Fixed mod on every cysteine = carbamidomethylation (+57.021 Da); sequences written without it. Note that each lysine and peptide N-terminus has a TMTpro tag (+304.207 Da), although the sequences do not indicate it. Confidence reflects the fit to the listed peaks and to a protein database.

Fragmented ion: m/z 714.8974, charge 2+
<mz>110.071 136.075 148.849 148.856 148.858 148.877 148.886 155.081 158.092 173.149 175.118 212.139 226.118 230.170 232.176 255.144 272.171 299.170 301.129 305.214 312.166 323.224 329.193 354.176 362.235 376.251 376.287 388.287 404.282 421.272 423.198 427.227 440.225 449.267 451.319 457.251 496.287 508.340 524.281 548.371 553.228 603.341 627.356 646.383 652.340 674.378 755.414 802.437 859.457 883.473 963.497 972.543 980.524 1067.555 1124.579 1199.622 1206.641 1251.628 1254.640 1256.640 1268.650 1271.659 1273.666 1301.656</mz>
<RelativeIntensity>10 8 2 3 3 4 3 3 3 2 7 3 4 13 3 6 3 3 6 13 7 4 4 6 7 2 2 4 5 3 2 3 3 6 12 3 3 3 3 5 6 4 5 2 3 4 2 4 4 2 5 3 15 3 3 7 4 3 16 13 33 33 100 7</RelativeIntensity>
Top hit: GSPGAQGLQGPR
How sure: 99%
PTMs: only the fixed ones
Molecular formula: C54[13C]7H102N18[15N]2O19
Monoisotopic mass: 1427.7806 Da
Error: -0.2 ppm
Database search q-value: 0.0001
Neutral mass: 1427.780 Da
Fragment ions: y1 (175.12) | y2 (272.17) | y3 (329.19) | y4 (457.25) | y6 (627.36) | y7 (755.41) | y9 (883.47) | y10 (980.52) | y11 (1067.56) | b1 (362.24) | b2 (449.27) | b4 (603.34) | b5 (674.38) | b6 (802.44) | b7 (859.46) | b8 (972.54) | y1-17 (158.09) | y2-17 (255.14) | y3-17 (312.17) | y4-17 (440.23) | y10-17 (963.50) | a2 (421.27) | a5 (646.38) | internal-PGA (226.12) | internal-QGL (299.17) | internal-PGAQ (354.18) | internal-QGLQ (427.23) | internal-PGAQGL (524.28) | whole tag (305.21)

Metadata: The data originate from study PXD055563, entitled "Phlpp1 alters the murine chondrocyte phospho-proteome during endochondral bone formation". The sample under study is from Mus musculus. Experimental condition: material: chondrocytes; extract: total protein (unenriched); fraction: 10. Proteolysis: trypsin. Measured on Orbitrap Fusion Lumos.